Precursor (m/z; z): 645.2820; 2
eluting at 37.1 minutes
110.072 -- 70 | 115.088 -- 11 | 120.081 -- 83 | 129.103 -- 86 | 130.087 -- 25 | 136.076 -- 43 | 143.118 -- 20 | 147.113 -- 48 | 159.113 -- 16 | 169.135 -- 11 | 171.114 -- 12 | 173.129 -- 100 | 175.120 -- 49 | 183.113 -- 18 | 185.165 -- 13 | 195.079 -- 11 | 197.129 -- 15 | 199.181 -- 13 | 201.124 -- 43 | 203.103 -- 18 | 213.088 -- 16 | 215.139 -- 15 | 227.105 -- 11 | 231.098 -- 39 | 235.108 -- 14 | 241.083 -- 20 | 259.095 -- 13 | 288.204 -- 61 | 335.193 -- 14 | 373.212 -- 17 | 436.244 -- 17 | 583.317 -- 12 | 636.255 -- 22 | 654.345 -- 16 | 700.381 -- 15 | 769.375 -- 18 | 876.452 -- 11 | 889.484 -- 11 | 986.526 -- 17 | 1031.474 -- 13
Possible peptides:
#1 EEDFDAFTSTK [99%]
Formula: C56H80N12O23; Monoisotopic mass: 1288.5459 Da; Error: +2.7 ppm; Explained intensity: 37%; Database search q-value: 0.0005; Measured neutral mass: 1288.549 Da
Annotated peaks:
110.072 -- 70 (?) | 115.088 -- 11 (?) | 120.081 -- 83 (F immonium) | 129.103 -- 86 (y1-H2O) | 130.087 -- 25 (y1-NH3) | 136.076 -- 43 (?) | 143.118 -- 20 (?) | 147.113 -- 48 (y1) | 159.113 -- 16 (?) | 169.135 -- 11 (?) | 171.114 -- 12 (?) | 173.129 -- 100 (?) | 175.120 -- 49 (?) | 183.113 -- 18 (?) | 185.165 -- 13 (?) | 195.079 -- 11 (?) | 197.129 -- 15 (?) | 199.181 -- 13 (?) | 201.124 -- 43 (?) | 203.103 -- 18 (?) | 213.088 -- 16 (?) | 215.139 -- 15 (?) | 227.105 -- 11 (?) | 231.098 -- 39 (a2) | 235.108 -- 14 (?) | 241.083 -- 20 (b2-H2O) | 259.095 -- 13 (b2) | 288.204 -- 61 (?) | 335.193 -- 14 (y3) | 373.212 -- 17 (?) | 436.244 -- 17 (y4) | 583.317 -- 12 (y5) | 636.255 -- 22 (?) | 654.345 -- 16 (y6) | 700.381 -- 15 (?) | 769.375 -- 18 (y7) | 876.452 -- 11 (?) | 889.484 -- 11 (?) | 986.526 -- 17 (?) | 1031.474 -- 13 (y9)

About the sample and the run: Sample source (organism): Triticum aestivum. Sample details: material: protoplasts; genotype: transient expression of TaSGT1-GFP; treatment: bait TaSGT1-GFP; time: 16 h after transfection; extract: immunoprecipitation eluate. Proteins were digested with trypsin. Fragmentation by HCD.